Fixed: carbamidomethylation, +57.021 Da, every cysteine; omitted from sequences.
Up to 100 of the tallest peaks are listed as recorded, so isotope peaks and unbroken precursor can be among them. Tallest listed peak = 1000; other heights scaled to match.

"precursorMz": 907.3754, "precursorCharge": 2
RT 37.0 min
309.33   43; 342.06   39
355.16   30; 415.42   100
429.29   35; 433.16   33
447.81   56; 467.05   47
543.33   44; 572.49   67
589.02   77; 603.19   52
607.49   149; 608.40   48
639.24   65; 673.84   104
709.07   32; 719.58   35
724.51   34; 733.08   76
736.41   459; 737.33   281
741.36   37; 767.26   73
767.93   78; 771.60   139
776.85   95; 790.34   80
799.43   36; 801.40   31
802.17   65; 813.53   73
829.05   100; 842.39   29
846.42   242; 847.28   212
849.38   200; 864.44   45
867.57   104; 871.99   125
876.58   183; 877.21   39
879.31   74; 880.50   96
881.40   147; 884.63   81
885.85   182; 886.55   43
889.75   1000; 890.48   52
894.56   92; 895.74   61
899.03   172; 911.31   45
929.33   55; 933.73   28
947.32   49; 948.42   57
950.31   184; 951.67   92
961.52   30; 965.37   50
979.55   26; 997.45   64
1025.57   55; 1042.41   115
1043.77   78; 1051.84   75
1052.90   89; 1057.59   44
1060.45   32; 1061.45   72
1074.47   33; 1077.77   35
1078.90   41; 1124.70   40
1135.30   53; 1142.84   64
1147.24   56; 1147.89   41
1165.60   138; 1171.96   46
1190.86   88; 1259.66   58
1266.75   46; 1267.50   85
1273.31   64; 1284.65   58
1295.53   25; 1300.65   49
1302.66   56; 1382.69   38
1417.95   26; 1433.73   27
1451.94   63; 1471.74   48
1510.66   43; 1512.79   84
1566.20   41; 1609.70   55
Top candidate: ESSES(+27.99)TNTTIEDEDTK (0.75) / ESSEST(+27.99)NTTIEDEDTK (0.05) / (+27.99)-ESSESTNTTIEDEDTK (0.05)
Marked peaks (best match): b4 (433.16), y5 (607.49), y5 iso1 (608.40), y6 (736.41), y6 iso1 (737.33), b8-H2O (846.42), y7 (849.38), b8 (864.44), b9-NH3 (948.42), y8 (950.31), b9 (965.37), b10-H2O (1060.45), b10-NH3 (1061.45), y10 (1165.60), y11 (1266.75), b13-H2O (1433.73), y13 (1510.66)

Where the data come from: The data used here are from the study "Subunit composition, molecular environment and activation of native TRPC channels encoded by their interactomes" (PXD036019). The study's record names Mus musculus and Rattus norvegicus. Conditions of this sample: material: brain plasma membrane-enriched fraction; extract: solubilised in ComplexioLyte CL-91. Digestion of the proteins employed trypsin. Fragments were measured at unit resolution, so match them within 0.5 m/z.